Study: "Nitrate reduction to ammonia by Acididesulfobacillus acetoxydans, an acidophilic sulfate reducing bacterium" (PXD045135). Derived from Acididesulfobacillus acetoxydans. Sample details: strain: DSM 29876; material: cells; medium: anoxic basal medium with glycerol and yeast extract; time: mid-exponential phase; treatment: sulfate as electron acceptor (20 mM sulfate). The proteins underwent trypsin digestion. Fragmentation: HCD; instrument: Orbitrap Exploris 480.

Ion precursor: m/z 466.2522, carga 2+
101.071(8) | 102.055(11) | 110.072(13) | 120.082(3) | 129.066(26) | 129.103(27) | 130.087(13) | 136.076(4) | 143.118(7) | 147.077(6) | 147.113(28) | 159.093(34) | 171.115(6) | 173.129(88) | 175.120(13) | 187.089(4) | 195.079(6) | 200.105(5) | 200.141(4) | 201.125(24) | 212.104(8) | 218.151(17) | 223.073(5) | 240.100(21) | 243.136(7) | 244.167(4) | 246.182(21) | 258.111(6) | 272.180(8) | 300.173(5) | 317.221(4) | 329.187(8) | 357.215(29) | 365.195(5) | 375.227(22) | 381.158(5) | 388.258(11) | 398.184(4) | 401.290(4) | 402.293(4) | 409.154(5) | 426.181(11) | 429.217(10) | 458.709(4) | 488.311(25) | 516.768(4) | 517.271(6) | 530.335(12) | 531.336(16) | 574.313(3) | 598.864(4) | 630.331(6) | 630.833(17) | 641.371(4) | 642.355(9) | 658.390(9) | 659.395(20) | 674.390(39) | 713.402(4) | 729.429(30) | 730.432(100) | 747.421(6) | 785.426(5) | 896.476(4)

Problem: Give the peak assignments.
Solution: y1 +K (147.113); y2 +V (246.182); y3 +E (375.227); y4 +I (488.311); y5 +W (674.390); b2 +EQ (258.111); y1-H2O (129.103); y1-NH3 (130.087); y3-H2O (357.215); y5-NH3²⁺ (329.187); y6-NH3 (785.426); b2-H2O (240.100); b3-H2O (426.181); a1 (102.055); internal WIE (429.217); Imm-Q (101.071); Imm-W (159.093)

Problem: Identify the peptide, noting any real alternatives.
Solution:
1. EQWIEVK [0.98]
Further peaks fit a co-eluting peptide: SIAQEIIR (2+), giving y1 (175.120); b2 (201.125); y3 (401.290); y4 (530.335); y5 (658.390); y6 (729.429)